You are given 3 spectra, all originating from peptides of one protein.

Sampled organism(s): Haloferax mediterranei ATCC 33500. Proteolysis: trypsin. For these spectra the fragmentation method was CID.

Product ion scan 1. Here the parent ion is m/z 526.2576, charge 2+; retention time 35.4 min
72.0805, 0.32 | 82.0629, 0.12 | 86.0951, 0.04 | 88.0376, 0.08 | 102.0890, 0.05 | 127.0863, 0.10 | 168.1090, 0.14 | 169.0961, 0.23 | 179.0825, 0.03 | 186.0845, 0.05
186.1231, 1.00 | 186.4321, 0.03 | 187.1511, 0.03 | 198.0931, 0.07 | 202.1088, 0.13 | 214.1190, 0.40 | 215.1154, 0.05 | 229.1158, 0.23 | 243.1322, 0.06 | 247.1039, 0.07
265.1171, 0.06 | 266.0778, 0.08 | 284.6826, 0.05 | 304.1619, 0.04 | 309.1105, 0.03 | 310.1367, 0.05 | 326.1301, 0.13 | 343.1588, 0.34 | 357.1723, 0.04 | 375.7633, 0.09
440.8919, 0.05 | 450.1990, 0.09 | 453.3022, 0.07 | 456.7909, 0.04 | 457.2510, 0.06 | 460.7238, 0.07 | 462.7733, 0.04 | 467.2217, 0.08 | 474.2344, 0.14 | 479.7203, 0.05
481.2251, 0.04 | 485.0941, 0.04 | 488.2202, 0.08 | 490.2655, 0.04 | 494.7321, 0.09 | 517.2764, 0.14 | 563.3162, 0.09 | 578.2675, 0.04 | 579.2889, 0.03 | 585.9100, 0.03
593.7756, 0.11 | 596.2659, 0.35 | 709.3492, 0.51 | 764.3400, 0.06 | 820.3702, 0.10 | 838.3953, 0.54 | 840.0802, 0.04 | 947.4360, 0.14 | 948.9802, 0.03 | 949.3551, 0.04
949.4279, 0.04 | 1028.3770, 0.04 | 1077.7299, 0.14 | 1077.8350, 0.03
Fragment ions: 304.1619 -> y2, 467.2217 -> y3, 596.2659 -> y4, 709.3492 -> y5, 838.3953 -> y6, 214.1190 -> b2, 343.1588 -> b3, 450.1990 -> y3-NH3, 578.2675 -> y4-H2O, 820.3702 -> y6-H2O, 460.7238 -> y7-NH3++, 326.1301 -> b3-NH3, 186.1231 -> a2, 229.1158 -> int(VE), 243.1322 -> int(EL), 72.0805 -> imm. V, 86.0951 -> imm. L/I
Rank 1: NVELEYER
Confidence: 99%

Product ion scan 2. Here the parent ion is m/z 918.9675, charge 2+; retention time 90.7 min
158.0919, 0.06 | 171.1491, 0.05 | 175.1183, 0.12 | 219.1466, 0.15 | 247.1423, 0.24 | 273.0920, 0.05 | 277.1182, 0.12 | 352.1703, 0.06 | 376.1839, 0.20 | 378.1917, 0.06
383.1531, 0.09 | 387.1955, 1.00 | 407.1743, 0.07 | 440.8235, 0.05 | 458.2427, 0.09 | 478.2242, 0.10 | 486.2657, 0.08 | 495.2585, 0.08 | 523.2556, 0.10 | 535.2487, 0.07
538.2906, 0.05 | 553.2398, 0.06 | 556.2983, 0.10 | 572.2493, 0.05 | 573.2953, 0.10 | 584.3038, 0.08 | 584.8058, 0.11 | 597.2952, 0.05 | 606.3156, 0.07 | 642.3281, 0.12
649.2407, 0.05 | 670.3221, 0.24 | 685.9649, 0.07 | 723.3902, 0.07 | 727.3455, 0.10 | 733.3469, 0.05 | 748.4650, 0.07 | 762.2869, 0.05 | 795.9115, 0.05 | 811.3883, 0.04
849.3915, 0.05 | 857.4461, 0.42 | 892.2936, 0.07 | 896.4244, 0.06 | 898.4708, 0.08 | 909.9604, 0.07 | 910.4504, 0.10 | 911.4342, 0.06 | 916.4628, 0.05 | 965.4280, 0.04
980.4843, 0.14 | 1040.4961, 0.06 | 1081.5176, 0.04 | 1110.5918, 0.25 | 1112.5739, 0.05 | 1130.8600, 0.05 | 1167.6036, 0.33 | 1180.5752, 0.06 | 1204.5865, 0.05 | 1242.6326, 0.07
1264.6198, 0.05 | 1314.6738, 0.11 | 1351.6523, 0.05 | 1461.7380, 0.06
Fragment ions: 175.1183 -> y1, 387.1955 -> y3, 486.2657 -> y4, 573.2953 -> y5, 857.4461 -> y8, 1110.5918 -> y11, 1167.6036 -> y12, 584.3038 -> y12++, 1314.6738 -> y13, 1461.7380 -> y14, 247.1423 -> b2, 376.1839 -> b3, 523.2556 -> b4, 670.3221 -> b5, 727.3455 -> b6, 980.4843 -> b9, 1264.6198 -> b12, 1351.6523 -> b13, 158.0919 -> y1-NH3, 219.1466 -> a2, 495.2585 -> a4, 642.3281 -> a5, 909.9604 -> precursor-H2O++, 910.4504 -> precursor-NH3++, 277.1182 -> int(EF), 584.8058 -> y12++ isotope
Rank 1: FVEFFGPGVGNLSVPDR
Confidence: 99%

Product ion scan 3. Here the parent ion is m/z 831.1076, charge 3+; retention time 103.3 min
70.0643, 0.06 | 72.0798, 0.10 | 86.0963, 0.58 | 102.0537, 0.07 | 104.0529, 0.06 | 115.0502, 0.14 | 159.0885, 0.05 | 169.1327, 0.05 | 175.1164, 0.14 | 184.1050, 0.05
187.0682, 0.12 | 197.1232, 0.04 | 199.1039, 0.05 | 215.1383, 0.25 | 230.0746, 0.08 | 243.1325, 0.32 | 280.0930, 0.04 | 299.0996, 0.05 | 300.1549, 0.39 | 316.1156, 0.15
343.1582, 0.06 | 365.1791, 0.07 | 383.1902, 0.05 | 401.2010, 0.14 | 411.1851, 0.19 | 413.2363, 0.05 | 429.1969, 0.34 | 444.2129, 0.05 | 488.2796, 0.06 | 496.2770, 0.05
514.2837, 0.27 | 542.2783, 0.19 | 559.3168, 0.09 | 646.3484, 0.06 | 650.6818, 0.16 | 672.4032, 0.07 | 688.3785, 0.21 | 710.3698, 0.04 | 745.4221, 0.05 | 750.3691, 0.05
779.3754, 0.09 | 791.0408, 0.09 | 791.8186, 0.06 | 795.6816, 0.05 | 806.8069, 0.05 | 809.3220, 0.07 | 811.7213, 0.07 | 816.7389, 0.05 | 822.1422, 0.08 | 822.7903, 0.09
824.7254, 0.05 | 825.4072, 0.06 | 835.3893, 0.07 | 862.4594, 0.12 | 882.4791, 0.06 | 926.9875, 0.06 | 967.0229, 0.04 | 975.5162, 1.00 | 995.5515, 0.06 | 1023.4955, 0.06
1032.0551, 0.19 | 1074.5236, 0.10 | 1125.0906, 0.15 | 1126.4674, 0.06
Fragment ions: 175.1164 -> y1, 646.3484 -> y5, 745.4221 -> y6, 882.4791 -> y7, 995.5515 -> y8, 862.4594 -> y16++, 926.9875 -> y17++, 975.5162 -> y18++, 1032.0551 -> y19++, 1125.0906 -> y21++, 243.1325 -> b2, 300.1549 -> b3, 429.1969 -> b4, 542.2783 -> b5, 825.4072 -> b8, 411.1851 -> b4-H2O, 750.3691 -> b7-H2O, 215.1383 -> a2, 401.2010 -> a4, 514.2837 -> a5, 70.0643 -> imm. P, 72.0798 -> imm. V, 86.0963 -> imm. L/I, 102.0537 -> imm. E
Rank 1: LEGELPEGATATDLVLHVTEQLR
Confidence: 99%

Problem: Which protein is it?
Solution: Aconitate hydratase (acnA, I3R1X8).

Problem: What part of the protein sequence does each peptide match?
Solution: NVELEYER (145-152), LEGELPEGATATDLVLHVTEQLR (254-276), FVEFFGPGVGNLSVPDR (284-300).

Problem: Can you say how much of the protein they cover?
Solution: The coverage comes to 48 of 926 residues, or 5%.